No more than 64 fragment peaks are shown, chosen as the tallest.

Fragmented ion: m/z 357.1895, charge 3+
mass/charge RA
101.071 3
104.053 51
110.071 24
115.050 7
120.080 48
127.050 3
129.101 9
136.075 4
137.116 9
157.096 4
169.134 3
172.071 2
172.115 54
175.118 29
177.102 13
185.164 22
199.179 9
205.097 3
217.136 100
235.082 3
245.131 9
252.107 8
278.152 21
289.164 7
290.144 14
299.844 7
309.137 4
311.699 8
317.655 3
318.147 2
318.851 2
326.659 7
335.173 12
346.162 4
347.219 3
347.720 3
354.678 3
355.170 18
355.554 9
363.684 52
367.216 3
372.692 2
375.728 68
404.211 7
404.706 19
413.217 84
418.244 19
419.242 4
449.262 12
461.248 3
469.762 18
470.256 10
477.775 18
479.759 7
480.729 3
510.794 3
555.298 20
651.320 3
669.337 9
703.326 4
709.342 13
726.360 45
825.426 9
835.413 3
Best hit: MIVGNHKDR
Certainty: high, 99%
Lower-ranked matches: -
Calculated mass: 1068.5498 Da
Error: -3.0 ppm
Intensity explained: 59%
Bonds covered: 7 of 8
Stretches of unproven order: H6-K7
Peaks accounted for: 104.053 = Imm-M; 110.071 = Imm-H; 129.101 = internal VG-CO; 157.096 = internal VG; 172.071 = internal GN; 175.118 = y1; 217.136 = a2; 245.131 = b2; 252.107 = internal NH; 278.152 = y4 2+; 290.144 = y2; 317.655 = b6-H2O 2+; 318.147 = b6-NH3 2+; 335.173 = y5 2+; 354.678 = y6-H2O 2+; 355.170 = y6-NH3 2+; 363.684 = y6 2+; 404.211 = y7-H2O 2+; 404.706 = y7-NH3 2+; 413.217 = y7 2+; 461.248 = y8-NH3 2+; 469.762 = y8 2+; 555.298 = y4; 669.337 = y5; 726.360 = y6; 825.426 = y7

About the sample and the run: Sample from Homo sapiens. Recorded for this sample: extract: whole proteome; method: triplex SILAC (light/medium/heavy), basic reversed-phase fractionation, Q Exactive; silac mix: light lenalidomide 1 uM, medium lenalidomide 10 uM, heavy DMSO; fraction: 18. Proteins were subjected to digestion with trypsin. The data were collected using HCD fragmentation.